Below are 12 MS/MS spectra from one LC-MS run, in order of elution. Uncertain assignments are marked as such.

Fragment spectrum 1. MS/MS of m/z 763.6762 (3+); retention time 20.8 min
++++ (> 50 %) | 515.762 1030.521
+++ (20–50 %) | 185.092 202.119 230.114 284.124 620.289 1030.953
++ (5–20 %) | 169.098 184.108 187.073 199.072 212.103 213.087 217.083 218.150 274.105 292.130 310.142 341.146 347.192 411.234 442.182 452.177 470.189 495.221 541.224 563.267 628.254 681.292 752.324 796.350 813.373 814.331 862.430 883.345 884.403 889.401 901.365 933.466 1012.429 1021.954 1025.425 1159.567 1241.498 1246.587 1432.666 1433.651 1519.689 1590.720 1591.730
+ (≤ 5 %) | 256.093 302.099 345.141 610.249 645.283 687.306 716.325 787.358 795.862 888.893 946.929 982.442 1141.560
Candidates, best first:
1) QTPADGEASGESEPAK[GG]GSEEAK: near certain, 99%
From protein: Solute carrier family 12 member 2 (SLC12A2, P55011)
Peak assignments: 1030.521 y9, 515.762 y9++, 620.289 y6, 284.124 internal-PAD, 202.119 a2, 230.114 b2, 212.103 b2-H2O, 1246.587 y11, 218.150 y2, 470.189 internal-PADGE, 862.430 y7, 169.098 internal-PA, 187.073 internal-AD, 411.234 internal-PAK[GG], 541.224 internal-PADGEA, 681.292 b7-H2O, 933.466 y8, 495.221 b5-H2O, 1241.498 b13-H2O, 213.087 b2-NH3, 1519.689 y14, 1432.666 y13, 217.083 internal-ES, 341.146 internal-PADG, 1159.567 y10, 1021.954 y20-NH3++, 752.324 b8-H2O, 563.267 y5, 1591.730 y15 isotope, 274.105 internal-SGE, 889.401 y17++ isotope, 310.142 b3-NH3, 1590.720 y15, 199.072 internal-ES-H2O, 1025.425 b11-H2O, 347.192 y3, 345.141 internal-GEAS, 302.099 internal-DGE, 256.093 internal-SGE-H2O, 687.306 y20+++, 888.893 y17++, 1141.560 y10-H2O, 787.358 y15-NH3++, 795.862 y15++

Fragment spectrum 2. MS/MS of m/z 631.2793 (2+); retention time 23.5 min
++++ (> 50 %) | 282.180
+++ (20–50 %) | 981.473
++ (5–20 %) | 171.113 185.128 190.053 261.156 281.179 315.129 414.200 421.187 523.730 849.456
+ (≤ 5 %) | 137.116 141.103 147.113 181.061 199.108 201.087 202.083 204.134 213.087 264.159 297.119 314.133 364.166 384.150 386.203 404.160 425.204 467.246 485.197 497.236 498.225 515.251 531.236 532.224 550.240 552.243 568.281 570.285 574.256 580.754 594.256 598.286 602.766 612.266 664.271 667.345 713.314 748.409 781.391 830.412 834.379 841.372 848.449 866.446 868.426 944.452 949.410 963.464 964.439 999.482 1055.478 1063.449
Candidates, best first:
1) [Acetyl]-M[Oxidation]QNYK[GG]YDK: toss-up, 55%
2) [Acetyl]-M[Oxidation]QNYKYDK[GG]: long shot, 35%
The peaks do not settle the modification site.
From protein: Phospholipid phosphatase 3 (PLPP3, O14495)
Peak assignments (best match): 190.053 b1, 147.113 y1, 667.345 y4, 1055.478 y7-NH3, 830.412 y5, 425.204 y3, 404.160 a3, 944.452 y6

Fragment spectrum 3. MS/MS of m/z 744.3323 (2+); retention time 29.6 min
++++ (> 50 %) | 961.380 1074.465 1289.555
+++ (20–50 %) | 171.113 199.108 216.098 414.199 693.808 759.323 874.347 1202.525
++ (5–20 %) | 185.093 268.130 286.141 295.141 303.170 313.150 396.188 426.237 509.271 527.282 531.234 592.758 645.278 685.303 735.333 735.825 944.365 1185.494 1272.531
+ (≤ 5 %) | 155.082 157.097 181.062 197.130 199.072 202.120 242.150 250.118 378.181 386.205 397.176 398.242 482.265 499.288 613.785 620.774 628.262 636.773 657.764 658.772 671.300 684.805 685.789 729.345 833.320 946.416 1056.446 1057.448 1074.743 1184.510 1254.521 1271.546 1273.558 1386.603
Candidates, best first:
1) TPSQLSDNNC[+125.0477]RQ: very likely, 90%
From protein: Vacuolar protein sorting-associated protein 26B (VPS26B, Q4G0F5)
Peak assignments: 961.380 y7, 1074.465 y8, 1289.555 y10, 171.113 a2, 759.323 y5, 199.108 b2, 693.808 y11++, 414.199 b4, 874.347 y6, 1202.525 y9, 216.098 internal-SQ, 313.150 internal-PSQ, 295.141 internal-PSQ-H2O, 735.825 prec-NH3++, 396.188 b4-H2O, 268.130 b3-H2O, 1185.494 b10, 685.303 y11-NH3++, 286.141 b3, 735.333 prec-H2O++, 1272.531 y10-NH3, 527.282 b5, 185.093 internal-PS, 645.278 y4, 592.758 y9-H2O++, 531.234 y3, 944.365 y7-NH3, 509.271 b5-H2O, 426.237 internal-PSQL, 1386.603 y11, 499.288 a5, 1057.448 y8-NH3, 1056.446 y8-H2O, 242.150 internal-QL, 1271.546 y10-H2O, 397.176 b4-NH3, 157.097 internal-PS-CO, 636.773 y10-NH3++, 684.805 y11-H2O++, 729.345 b7, 386.205 a4, 1184.510 y9-H2O, 671.300 b11++

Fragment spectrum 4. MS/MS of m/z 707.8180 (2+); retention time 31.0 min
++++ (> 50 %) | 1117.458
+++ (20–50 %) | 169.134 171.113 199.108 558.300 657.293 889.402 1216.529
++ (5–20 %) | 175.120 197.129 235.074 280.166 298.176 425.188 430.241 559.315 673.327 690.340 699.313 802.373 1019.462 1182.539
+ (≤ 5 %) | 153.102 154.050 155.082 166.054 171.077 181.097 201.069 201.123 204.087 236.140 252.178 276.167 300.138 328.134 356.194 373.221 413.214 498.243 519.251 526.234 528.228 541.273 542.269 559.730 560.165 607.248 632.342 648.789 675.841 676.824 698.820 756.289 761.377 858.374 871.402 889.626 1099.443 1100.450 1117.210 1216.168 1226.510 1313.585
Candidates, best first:
1) TPVC[+125.0477]SEDQGPTR: very likely, 90%
From protein: TBC1 domain family member 2B (TBC1D2B, Q9UPU7)
Peak assignments: 1117.458 y9, 889.402 y8, 1216.529 y10, 199.108 b2, 169.134 internal-PV-CO, 171.113 a2, 558.300 y5, 657.293 y11++, 298.176 b3, 197.129 internal-PV, 802.373 y7, 430.241 y4, 673.327 y6, 175.120 y1, 280.166 b3-H2O, 425.188 internal-PVC[+125.0477], 526.234 b4, 1313.585 y11, 155.082 internal-GP, 300.138 internal-VC[+125.0477]-CO, 541.273 y5-NH3, 373.221 y3, 413.214 y4-NH3, 1099.443 y9-H2O, 181.097 b2-H2O, 328.134 internal-VC[+125.0477], 356.194 y3-NH3, 756.289 internal-PVC[+125.0477]SED, 560.165 internal-C[+125.0477]SED, 276.167 y2

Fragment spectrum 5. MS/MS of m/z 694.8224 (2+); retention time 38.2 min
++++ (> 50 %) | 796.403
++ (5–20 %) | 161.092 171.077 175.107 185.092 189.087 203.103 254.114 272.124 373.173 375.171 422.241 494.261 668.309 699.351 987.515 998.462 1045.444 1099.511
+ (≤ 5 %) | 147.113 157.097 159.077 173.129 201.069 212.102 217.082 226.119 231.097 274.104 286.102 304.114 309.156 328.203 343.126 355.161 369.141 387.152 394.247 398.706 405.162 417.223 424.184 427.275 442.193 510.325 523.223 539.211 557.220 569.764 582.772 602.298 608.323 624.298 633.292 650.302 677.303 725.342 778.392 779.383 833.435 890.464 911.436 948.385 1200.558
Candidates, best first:
1) STTTSDPPNIC[+125.0477]K: very likely, 90%
From protein: Protein PRRC2C (PRRC2C, Q9Y520)
Peak assignments: 796.403 y6, 272.124 b3-H2O, 171.077 b2-H2O, 189.087 b2, 375.171 y2, 185.092 internal-TT-H2O, 699.351 y5, 203.103 internal-TT, 161.092 a2, 998.462 y8, 175.107 internal-TT-CO, 1099.511 y9, 373.173 b4-H2O, 422.241 internal-PPNI, 309.156 internal-PPN, 911.436 y7, 147.113 y1, 1200.558 y10, 779.383 y6-NH3, 398.706 y6++, 650.302 internal-PPNIC[+125.0477], 405.162 internal-TTSD, 424.184 internal-DPPN, 286.102 internal-TSD-H2O, 602.298 y4, 304.114 internal-TSD, 212.102 internal-PN

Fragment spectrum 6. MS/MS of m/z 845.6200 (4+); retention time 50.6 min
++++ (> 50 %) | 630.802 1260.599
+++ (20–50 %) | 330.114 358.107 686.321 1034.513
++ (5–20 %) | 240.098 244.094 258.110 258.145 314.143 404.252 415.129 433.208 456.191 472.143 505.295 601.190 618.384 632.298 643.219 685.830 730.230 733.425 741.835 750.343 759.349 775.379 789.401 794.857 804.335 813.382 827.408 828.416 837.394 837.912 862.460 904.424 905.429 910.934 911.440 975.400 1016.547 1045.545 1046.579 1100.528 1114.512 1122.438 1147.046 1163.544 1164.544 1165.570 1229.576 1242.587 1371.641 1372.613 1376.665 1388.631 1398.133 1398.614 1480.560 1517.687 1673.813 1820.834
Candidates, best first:
1) NIC[+125.0477]EGGEEMDNK[+114.0429]FGVEQPEGDEDLTKEK: very likely, 90%
From protein: DNA-directed RNA polymerase II subunit RPB1 (POLR2A, P24928)
Peak assignments: 1260.599 y11, 630.802 y11++, 1034.513 y9, 330.114 internal-C[+125.0477]E-CO, 358.107 internal-C[+125.0477]E, 686.321 y12-NH3++, 1371.641 y12-NH3, 1164.544 y10 isotope, 1163.544 y10, 837.394 y15++, 862.460 y7, 258.110 internal-EQ, 240.098 internal-EQ-H2O, 685.830 y12-H2O++, 750.343 y13-H2O++, 1517.687 y13, 505.295 y4, 456.191 b3, 1242.587 y11-H2O, 244.094 internal-EGG, 433.208 internal-FGVE, 759.349 y13++, 618.384 y5, 415.129 internal-C[+125.0477]EG, 1398.133 y24++, 643.219 internal-PEGDED, 1388.631 y12, 1673.813 y15, 910.934 y16++, 404.252 y3, 258.145 y2-H2O, 1820.834 y16

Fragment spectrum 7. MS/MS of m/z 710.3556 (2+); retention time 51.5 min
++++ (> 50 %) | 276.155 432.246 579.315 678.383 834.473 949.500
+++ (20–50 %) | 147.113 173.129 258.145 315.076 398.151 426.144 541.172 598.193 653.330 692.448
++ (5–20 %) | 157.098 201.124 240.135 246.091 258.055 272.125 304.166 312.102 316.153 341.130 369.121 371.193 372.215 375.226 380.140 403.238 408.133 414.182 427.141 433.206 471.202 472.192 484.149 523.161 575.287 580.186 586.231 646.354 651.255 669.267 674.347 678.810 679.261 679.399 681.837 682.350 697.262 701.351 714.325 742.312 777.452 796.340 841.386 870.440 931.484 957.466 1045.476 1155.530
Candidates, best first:
1) C[+125.0477]K[+114.0429]DGVVFGVEK: very likely, 90%
From protein: Proteasome subunit alpha type-3 (PSMA3, P25788)
Peak assignments: 949.500 y9, 579.315 y5, 432.246 y4, 678.383 y6, 834.473 y8, 276.155 y2, 258.145 y2-H2O, 147.113 y1, 375.226 y3, 471.202 b2, 586.231 b3, 304.166 internal-VFG, 777.452 y7, 931.484 y9-H2O, 841.386 b6, 157.098 internal-GV, 701.351 prec-H2O++, 433.206 internal-FGVE, 1045.476 b8, 272.125 internal-DGV, 371.193 internal-DGVV

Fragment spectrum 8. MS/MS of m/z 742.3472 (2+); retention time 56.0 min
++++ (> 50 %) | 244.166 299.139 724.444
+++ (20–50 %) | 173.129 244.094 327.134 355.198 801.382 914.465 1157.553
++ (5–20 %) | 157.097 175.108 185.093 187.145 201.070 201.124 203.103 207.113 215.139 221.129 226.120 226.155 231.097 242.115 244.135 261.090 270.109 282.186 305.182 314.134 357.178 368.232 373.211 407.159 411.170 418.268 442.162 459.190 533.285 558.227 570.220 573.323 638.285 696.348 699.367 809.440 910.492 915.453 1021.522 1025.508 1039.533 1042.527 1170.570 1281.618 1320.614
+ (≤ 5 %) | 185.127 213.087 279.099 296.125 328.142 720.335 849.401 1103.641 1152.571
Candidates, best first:
1) YYDQIC[+125.0477]SIEPK: very likely, 90%
From protein: Programmed cell death 6-interacting protein (PDCD6IP, Q8WUM4)
Peak assignments: 299.139 a2, 244.166 y2, 1157.553 y9, 801.382 y6, 914.465 y7, 244.094 internal-DQ, 173.129 internal-SI-CO, 355.198 y3-H2O, 327.134 b2, 442.162 b3, 201.124 internal-SI, 1025.508 y8-NH3, 1042.527 y8, 226.155 y2-H2O, 1320.614 y10, 573.323 y5, 357.178 internal-DQI, 373.211 y3, 407.159 internal-YDQ, 558.227 internal-C[+125.0477]SIE, 570.220 b4, 279.099 internal-YD

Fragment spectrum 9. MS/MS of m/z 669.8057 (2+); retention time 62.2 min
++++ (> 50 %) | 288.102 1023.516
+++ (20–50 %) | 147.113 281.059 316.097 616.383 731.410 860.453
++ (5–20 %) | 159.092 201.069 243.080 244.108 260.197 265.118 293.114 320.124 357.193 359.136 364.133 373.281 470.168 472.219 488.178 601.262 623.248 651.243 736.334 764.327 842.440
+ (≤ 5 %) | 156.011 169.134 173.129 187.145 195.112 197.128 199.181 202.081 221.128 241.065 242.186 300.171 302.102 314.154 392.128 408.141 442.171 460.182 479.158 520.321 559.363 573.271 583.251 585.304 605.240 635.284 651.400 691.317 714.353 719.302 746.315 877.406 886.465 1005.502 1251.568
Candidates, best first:
1) SC[+125.0477]YEDGWLIK: very likely, 90%
From protein: Glycine cleavage system H protein, mitochondrial (GCSH, P23434)
Peak assignments: 288.102 a2, 1023.516 y8, 316.097 b2, 860.453 y7, 731.410 y6, 147.113 y1, 616.383 y5, 364.133 internal-C[+125.0477]Y-CO, 260.197 y2, 373.281 y3, 359.136 internal-DGW, 472.219 internal-DGWL, 357.193 internal-GWL, 159.092 imm W, 293.114 internal-YE, 842.440 y7-H2O, 265.118 internal-YE-CO, 488.178 internal-EDGW, 244.108 internal-GW, 559.363 y4, 408.141 internal-YED, 392.128 internal-C[+125.0477]Y, 479.158 b3, 1005.502 y8-H2O, 242.186 y2-H2O, 300.171 internal-WL, 1251.568 y9

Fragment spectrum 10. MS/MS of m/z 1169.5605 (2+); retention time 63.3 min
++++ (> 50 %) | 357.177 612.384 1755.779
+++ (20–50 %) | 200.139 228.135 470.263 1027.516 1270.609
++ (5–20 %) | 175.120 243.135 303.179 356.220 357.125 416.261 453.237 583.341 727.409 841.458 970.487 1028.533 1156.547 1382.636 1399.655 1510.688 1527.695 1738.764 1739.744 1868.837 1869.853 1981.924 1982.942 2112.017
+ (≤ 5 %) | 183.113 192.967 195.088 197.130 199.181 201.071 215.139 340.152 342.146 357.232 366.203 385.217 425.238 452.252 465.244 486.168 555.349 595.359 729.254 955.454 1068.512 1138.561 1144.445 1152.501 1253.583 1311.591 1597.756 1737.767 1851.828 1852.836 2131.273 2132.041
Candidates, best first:
1) NIELIC[+125.0477]QENEGENDPVLQR: very likely, 90%
From protein: Microtubule-associated protein RP/EB family member 1 (MAPRE1, Q15691)
Peak assignments: 612.384 y5, 357.177 b3, 1755.779 y14, 470.263 b4, 228.135 b2, 200.139 a2, 1027.516 y9, 1270.609 y11, 416.261 y3, 1869.853 y15 isotope, 1527.695 y13, 1399.655 y12, 303.179 y2, 175.120 y1, 841.458 y7, 1868.837 y15, 1156.547 y10, 243.135 internal-IE, 1982.942 y16 isotope, 727.409 y6, 356.220 internal-IEL, 1981.924 y16, 357.125 internal-C[+125.0477]Q, 1510.688 y13-NH3, 453.237 b4-NH3, 1738.764 y14-NH3, 583.341 b5, 970.487 y8, 1382.636 y12-NH3, 595.359 y5-NH3, 1311.591 b10, 340.152 b3-NH3, 215.139 internal-IE-CO, 486.168 internal-C[+125.0477]QE, 1737.767 y14-H2O, 1068.512 b8, 1852.836 y15-NH3 isotope, 1138.561 y10-H2O, 1253.583 y11-NH3, 425.238 internal-DPVL, 197.130 internal-PV, 342.146 internal-IC[+125.0477], 555.349 a5, 1851.828 y15-NH3, 452.252 b4-H2O

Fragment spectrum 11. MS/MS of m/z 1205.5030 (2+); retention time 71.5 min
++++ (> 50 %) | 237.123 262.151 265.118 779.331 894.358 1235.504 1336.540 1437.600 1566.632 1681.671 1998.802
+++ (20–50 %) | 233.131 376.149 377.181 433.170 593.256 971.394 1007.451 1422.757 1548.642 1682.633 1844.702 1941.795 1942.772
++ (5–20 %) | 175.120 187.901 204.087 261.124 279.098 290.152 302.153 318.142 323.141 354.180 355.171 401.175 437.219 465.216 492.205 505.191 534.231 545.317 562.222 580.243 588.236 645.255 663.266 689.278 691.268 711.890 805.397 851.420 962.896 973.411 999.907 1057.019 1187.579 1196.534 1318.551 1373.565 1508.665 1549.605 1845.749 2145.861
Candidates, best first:
1) TYFGPYDETTC[+125.0477]IDWTDDSR: very likely, 90%
From protein: Periodic tryptophan protein 2 homolog (PWP2, Q15269)
Peak assignments: 237.123 a2, 1437.600 y11, 262.151 y2, 779.331 y6, 894.358 y7, 1336.540 y10, 1681.671 y13, 1235.504 y9, 265.118 b2, 1998.802 y16, 1566.632 y12, 593.256 y5, 1941.795 y15, 233.131 internal-PY-CO, 1007.451 y8, 376.149 internal-PYD, 377.181 y3, 971.394 y15++, 1844.702 y14, 433.170 internal-GPYD, 1548.642 y12-H2O, 492.205 y4, 505.191 internal-PYDE, 261.124 internal-PY, 175.120 y1, 2145.861 y17, 999.907 y16++, 1318.551 y10-H2O, 1549.605 y12-NH3, 465.216 internal-YFGP, 279.098 internal-YD, 973.411 b8, 962.896 y15-NH3++

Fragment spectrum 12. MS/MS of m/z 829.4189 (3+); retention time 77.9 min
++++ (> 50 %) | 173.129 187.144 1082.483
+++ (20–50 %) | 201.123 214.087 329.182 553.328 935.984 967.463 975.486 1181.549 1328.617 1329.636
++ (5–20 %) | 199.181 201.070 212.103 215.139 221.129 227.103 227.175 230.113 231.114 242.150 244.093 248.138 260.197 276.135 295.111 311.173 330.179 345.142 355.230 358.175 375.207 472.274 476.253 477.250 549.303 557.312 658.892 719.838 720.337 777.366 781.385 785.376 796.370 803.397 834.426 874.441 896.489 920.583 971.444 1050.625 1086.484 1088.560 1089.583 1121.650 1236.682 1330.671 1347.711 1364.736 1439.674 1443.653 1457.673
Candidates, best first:
1) VTQDATPGSALDK[+114.0429]ITASLC[+125.0477]DLK: very likely, 90%
From protein: Hydroxymethylglutaryl-CoA synthase, cytoplasmic (HMGCS1, Q01581)
Peak assignments: 173.129 a2, 201.123 b2, 329.182 b3, 935.984 y16++, 975.486 y8, 1088.560 y9, 803.397 y6, 260.197 y2, 874.441 y7, 345.142 internal-TQD, 311.173 b3-H2O

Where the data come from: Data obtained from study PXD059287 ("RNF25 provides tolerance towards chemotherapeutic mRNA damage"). The sample under study is from Homo sapiens. Experimental condition: strain: HAP1; material: cells; dose: 5 µM; time: 4 hours; extract: diGly (ubiquitin remnant) peptide enrichment. Digestion was done with trypsin. Which instrument and fragmentation? Q Exactive Plus and HCD.